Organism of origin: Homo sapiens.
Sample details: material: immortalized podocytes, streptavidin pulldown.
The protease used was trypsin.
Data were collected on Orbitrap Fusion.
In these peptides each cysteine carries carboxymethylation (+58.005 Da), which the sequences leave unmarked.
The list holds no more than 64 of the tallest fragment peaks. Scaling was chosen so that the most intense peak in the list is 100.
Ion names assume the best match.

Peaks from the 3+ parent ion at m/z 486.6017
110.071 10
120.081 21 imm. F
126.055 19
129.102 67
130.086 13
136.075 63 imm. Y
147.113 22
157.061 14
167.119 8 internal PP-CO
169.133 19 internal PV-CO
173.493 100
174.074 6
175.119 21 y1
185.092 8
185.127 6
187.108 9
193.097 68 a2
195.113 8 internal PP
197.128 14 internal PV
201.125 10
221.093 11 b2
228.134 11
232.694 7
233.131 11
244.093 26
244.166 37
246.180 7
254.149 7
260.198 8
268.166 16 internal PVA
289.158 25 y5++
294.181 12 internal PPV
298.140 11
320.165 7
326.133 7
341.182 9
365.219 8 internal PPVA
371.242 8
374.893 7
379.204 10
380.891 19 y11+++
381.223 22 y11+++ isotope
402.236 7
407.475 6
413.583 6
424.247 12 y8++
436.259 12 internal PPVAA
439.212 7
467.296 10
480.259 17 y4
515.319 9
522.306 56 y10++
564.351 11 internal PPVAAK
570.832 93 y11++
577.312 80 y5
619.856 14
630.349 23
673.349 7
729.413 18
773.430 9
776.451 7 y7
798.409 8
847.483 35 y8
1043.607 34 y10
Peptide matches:
1) GYPPPVAAKPTFGR, probability 99%
Mods: none | Theoretical neutral mass: 1456.7827 Da | Mass error: +0.4 ppm | Intensity explained: 54% | Cleavages seen: 8 of 13 | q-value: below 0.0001 | Protein match: Tight junction protein 2 (TJP2, Q9UDY2) | Residues: 1034-1047 | Observed mass: 1456.783 Da | Stretches of unproven order: G1-Y2, P5-V6, A8-K9, T11-G13